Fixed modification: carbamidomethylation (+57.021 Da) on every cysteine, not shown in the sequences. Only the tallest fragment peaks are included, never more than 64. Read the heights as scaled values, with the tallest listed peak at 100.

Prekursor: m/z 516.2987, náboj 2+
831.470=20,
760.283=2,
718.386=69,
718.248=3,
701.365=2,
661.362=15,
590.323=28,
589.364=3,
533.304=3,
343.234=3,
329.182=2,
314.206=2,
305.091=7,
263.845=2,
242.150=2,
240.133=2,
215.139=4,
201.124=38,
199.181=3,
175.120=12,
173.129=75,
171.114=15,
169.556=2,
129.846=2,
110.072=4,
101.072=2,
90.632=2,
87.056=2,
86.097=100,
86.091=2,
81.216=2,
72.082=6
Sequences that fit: {"SLIGAGGSTIR": "high, 99%"}
Theoretical neutral mass: 1030.5771 Da
Bond coverage: 6 of 10
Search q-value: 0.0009
Taxon: Sordaria macrospora
Residues whose order the peaks leave open: S1-L2, G7-I10
Peak assignments: L/I immonium at 86.10, a2+ at 173.13, y8+ at 718.39, b2+ at 201.12, y6+ at 590.32, y9+ at 831.47, internal-IG at 171.11, y7+ at 661.36, y1+ at 175.12, internal-TI at 215.14, y5+ at 533.30, b3+ at 314.21, internal-IGA at 242.15, y8-NH3+ at 701.37

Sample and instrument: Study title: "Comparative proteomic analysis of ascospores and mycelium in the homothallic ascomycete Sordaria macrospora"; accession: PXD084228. The specimen is from Sordaria macrospora. Conditions of this sample: genotype: wild type; medium: SWG medium. For digestion, trypsin was used. Instrument and fragmentation method: Q Exactive HF, HCD.